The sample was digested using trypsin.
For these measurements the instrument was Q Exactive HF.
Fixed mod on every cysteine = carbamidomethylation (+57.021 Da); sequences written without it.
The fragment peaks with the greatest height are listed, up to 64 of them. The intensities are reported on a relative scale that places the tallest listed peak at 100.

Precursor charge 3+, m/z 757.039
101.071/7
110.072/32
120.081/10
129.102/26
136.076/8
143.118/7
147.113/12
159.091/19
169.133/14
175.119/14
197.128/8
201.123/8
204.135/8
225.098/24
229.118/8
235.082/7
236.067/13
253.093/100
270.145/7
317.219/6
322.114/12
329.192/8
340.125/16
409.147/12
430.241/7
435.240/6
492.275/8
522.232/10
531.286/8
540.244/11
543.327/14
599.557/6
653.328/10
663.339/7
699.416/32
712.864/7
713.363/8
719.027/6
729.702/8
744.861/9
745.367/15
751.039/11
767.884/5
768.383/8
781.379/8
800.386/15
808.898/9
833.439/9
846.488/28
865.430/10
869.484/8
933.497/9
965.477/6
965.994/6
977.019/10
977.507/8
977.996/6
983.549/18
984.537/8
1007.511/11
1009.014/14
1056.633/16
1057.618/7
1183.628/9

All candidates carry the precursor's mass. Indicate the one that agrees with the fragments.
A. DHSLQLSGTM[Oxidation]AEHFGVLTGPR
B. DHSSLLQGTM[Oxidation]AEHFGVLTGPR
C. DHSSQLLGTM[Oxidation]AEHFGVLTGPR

B

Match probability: 0.99
Peak identities: 101.071 -> imm Q, 110.072 -> imm H, 120.081 -> imm F, 175.119 -> y1, 201.123 -> int SL, 225.098 -> a2, 235.082 -> b2-H2O, 253.093 -> b2, 322.114 -> b3-H2O, 329.192 -> y3, 340.125 -> b3, 409.147 -> b4-H2O, 430.241 -> y4, 492.275 -> y9++, 522.232 -> b5-H2O, 540.244 -> b5, 543.327 -> y5, 653.328 -> b6, 699.416 -> y7, 712.864 -> y14-CH4SO++, 713.363 -> y14-CH4SO++ M+1, 744.861 -> y14++, 745.367 -> y14++ M+1, 751.039 -> precursor-H2O+++, 781.379 -> b7, 800.386 -> y15-NH3++, 808.898 -> y15++, 833.439 -> y16-CH4SO++, 846.488 -> y8, 865.430 -> y16++, 933.497 -> y18-CH4SO++, 965.477 -> y18++, 977.019 -> y19-CH4SO++, 983.549 -> y9, 1009.014 -> y19++, 1183.628 -> y11